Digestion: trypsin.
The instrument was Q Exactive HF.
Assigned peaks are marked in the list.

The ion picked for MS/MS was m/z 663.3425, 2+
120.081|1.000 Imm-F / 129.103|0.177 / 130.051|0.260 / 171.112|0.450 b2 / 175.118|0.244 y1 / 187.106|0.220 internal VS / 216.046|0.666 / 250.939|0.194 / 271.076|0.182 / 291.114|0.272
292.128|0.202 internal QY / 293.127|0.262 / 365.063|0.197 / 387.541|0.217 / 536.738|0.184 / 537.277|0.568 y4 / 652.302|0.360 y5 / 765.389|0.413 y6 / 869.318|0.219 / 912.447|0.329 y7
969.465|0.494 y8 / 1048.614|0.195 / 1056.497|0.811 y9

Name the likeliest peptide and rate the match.
* LGVSGFLDQYAR - good

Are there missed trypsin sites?
No, none.

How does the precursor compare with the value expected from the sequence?
Compared with the calculated m/z (663.3461), the error amounts to -5.4 ppm.

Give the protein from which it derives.
Tripeptidyl-peptidase sed3 (sed3, Q70GH4, Aspergillus fumigatus), residues 234 to 245; the same sequence is also encoded elsewhere (other genes: 6).

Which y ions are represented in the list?
y1, y4, y5, y6, y7, y8 and y9.